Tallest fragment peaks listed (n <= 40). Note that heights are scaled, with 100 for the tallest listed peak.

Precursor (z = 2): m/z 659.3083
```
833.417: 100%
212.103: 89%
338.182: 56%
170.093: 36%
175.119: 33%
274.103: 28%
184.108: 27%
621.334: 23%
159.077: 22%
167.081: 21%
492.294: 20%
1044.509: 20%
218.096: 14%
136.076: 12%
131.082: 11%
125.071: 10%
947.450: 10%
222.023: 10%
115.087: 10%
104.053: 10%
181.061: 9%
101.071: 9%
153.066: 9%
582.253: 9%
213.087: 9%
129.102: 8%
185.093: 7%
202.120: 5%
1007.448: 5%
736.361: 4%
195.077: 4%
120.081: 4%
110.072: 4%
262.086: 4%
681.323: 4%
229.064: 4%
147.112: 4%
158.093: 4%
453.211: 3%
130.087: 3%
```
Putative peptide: TGDPNPDEGFLR (firm, 99%)
Mods: none; Molecular formula: C56H84N16O21; Precursor error: +1.8 ppm; Intensity explained: 62%; Backbone bonds with an ion: 8 of 11; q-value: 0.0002; Protein match: Carboxylesterase type B domain-containing protein (SMACR_06703, A0A8S8ZV89); Organism: Sordaria macrospora; Observed mass: 1316.602 Da
Matched peaks: 175.119 [y1], 492.294 [y4], 621.334 [y5], 736.361 [y6], 833.417 [y7], 947.450 [y8], 1044.509 [y9], 159.077 [b2], 274.103 [b3], 582.253 [b6], 158.093 [y1-NH3], 131.082 [a2], 184.108 [int(PN-CO)], 185.093 [int(DP-CO)], 212.103 [int(PN)], 213.087 [int(DP)], 120.081 [immonium F]

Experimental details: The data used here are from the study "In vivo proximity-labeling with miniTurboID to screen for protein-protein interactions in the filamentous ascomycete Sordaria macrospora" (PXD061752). Source organism: Sordaria macrospora. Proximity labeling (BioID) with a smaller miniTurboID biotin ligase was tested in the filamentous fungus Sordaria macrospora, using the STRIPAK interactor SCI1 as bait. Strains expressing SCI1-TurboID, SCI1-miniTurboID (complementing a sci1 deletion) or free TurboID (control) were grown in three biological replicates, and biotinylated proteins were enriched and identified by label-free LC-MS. The sample: material: mycelium, biotin affinity-enriched proteins; medium: Biomalt maize medium. Peptides were produced with trypsin as the protease. Instrument used: Q Exactive HF. The software merged each recognised isotope cluster into one peak at charge 1.